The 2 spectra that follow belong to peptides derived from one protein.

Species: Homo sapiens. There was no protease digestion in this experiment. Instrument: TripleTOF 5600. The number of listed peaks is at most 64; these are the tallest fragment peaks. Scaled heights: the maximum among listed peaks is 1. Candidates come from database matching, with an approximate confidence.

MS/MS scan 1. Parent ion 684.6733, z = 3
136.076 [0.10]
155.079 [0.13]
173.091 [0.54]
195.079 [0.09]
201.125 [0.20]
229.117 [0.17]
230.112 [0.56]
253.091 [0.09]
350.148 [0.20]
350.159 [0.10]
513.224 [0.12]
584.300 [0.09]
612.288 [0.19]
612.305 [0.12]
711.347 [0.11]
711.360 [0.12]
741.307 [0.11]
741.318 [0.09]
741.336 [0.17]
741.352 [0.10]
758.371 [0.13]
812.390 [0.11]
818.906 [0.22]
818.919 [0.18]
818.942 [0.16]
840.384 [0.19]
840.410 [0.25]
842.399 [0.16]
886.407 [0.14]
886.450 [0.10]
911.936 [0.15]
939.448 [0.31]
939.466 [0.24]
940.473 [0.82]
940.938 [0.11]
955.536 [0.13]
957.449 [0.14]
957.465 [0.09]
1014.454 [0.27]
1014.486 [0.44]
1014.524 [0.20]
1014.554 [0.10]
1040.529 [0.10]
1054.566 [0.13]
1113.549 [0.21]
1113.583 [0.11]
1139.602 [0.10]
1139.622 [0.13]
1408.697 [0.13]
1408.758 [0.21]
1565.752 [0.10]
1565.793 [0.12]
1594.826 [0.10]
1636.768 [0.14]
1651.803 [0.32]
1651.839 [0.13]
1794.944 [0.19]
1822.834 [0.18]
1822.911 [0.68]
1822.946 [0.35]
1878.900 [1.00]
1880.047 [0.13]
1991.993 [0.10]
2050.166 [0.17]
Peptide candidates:
#1 VEPDHYVVVGAQRDAWGPG, 0.99
Assigned peaks: imm Y (136.076); y2-H2O (155.079); y2 (173.091); a2 (201.125); b2 (229.117); y3 (230.112); int(DH) (253.091); int(PDH) (350.148); int(PDHYVV) (711.347); b6 (741.318); y7-NH3 (741.336); y7 (758.371); a7 (812.390); b15++ (818.906); b7 (840.384); y8 (886.407); b16++ (911.936); y9-H2O (939.448); b8 (939.466); b17++ (940.473); y9 (957.449); y10 (1014.486); y11 (1113.549); b14 (1565.752); y15-NH3 (1594.826); b15 (1636.768); b16 (1822.911)

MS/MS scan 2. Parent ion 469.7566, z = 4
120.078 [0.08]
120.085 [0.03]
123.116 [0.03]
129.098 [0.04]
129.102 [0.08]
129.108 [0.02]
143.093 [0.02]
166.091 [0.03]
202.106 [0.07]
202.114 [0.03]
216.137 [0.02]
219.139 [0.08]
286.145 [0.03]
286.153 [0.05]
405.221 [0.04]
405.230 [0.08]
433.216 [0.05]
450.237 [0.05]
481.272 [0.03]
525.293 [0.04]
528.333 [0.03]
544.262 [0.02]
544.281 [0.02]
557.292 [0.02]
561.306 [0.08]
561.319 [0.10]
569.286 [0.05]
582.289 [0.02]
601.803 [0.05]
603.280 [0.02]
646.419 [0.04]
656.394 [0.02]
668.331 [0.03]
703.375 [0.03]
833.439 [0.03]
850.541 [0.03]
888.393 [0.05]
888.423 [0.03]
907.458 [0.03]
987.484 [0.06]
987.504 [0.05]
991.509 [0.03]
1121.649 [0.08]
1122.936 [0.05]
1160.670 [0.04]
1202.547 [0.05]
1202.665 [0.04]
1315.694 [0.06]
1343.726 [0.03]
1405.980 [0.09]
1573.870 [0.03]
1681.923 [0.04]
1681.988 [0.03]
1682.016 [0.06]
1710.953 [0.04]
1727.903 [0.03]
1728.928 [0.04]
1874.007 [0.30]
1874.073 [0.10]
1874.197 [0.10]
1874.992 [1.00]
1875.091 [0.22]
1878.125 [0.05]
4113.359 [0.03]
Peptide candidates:
#1 REFKLSKVWRDQHF, 0.99
Assigned peaks: imm F (120.078); y1 (166.091); b2 (286.153); a3 (405.221); b3 (433.216); b12+++ (525.293); b4-NH3 (544.281); b4 (561.319); y9++ (601.803); b5-H2O (656.394); y6 (888.423); y7 (987.484); y10 (1315.694); b12 (1573.870); b13 (1710.953)

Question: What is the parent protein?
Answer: Transferrin receptor protein 1 (TFRC, P02786).

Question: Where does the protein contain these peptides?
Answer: REFKLSKVWRDQHF (174-187), VEPDHYVVVGAQRDAWGPG (397-415).

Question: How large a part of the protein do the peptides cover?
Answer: They cover 4% of the protein, 33 of its 760 residues.